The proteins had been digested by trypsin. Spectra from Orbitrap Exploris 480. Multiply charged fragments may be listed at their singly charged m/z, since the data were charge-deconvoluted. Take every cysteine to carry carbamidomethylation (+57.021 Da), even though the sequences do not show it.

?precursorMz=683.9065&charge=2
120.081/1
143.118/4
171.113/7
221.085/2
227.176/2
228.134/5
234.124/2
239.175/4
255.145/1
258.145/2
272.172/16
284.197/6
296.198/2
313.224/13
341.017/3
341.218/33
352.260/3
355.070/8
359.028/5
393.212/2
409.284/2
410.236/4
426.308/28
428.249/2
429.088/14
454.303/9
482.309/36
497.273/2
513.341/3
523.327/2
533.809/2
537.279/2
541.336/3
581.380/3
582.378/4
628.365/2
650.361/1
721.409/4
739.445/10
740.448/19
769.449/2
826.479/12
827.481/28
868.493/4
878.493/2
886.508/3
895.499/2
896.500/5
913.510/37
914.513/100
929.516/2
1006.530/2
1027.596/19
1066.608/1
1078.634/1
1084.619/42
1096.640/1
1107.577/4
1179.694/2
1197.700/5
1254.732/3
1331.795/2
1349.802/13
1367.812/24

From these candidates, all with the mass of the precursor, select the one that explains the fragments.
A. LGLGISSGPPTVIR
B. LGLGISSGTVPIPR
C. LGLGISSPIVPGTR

Option: B; peptide: LGLGISSGTVPIPR.

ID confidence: firm, 99%
Fragment matches: 272.172 y2 | 482.309 y4 | 581.380 y5 | 739.445 y7 | 826.479 y8 | 913.510 y9 | 171.113 b2 | 284.197 b3 | 341.218 b4 | 454.303 b5 | 541.336 b6 | 628.365 b7 | 255.145 y2-NH3 | 895.499 y9-H2O | 523.327 b6-H2O | 143.118 a2 | 313.224 a4 | 426.308 a5 | 513.341 a6 | 228.134 internal-GLG | 258.145 internal-GIS